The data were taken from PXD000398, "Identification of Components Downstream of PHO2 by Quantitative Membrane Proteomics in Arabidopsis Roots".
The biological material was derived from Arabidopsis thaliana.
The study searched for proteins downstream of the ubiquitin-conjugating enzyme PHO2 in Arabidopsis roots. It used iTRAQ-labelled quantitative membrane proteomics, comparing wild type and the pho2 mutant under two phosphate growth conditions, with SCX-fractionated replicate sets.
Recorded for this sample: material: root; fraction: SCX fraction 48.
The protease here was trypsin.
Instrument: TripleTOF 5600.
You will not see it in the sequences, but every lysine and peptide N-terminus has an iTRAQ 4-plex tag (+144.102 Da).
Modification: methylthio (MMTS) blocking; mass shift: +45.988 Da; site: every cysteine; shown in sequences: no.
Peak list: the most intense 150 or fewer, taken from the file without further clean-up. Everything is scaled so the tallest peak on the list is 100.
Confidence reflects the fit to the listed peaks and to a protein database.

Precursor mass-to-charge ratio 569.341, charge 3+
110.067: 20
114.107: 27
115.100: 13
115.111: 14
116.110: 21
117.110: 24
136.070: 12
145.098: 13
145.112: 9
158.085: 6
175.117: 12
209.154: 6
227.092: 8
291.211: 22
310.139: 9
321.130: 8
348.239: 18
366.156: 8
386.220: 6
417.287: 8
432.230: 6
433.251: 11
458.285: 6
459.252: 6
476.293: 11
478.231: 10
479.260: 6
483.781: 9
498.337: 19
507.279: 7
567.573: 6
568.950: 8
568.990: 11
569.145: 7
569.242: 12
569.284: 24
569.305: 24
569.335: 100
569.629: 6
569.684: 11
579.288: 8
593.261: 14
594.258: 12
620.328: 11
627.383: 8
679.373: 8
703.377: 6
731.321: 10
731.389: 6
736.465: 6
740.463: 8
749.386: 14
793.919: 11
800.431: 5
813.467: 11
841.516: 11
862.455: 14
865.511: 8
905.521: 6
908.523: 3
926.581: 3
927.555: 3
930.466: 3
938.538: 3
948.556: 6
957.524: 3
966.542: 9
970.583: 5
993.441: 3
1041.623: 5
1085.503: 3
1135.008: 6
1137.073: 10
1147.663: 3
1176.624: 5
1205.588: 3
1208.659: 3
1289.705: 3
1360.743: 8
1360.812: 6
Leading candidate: KFTAETLEPLLR
ID confidence: 0.99
PTMs: only the fixed ones
Chemical formula: C73[13C]6H132N18[15N]2O21
Explained intensity: 36%
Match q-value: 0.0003
Precursor neutral mass: 1705.001 Da
Residues the ladder does not order: F2-A4, P9-L11
Assignments: 569.335 is prec^3, 114.107 is reporter ion, 117.110 is reporter ion, 116.110 is reporter ion, 498.337 is y4, 115.111 is reporter ion, 175.117 is y1, 433.251 is b5^2, 841.516 is y7, 483.781 is b6^2, 966.542 is b6, 740.463 is y6, 865.511 is b5, 627.383 is y5, 948.556 is b6-18, 209.154 is b1^2, 736.465 is b4, 1289.705 is y11, 1208.659 is b8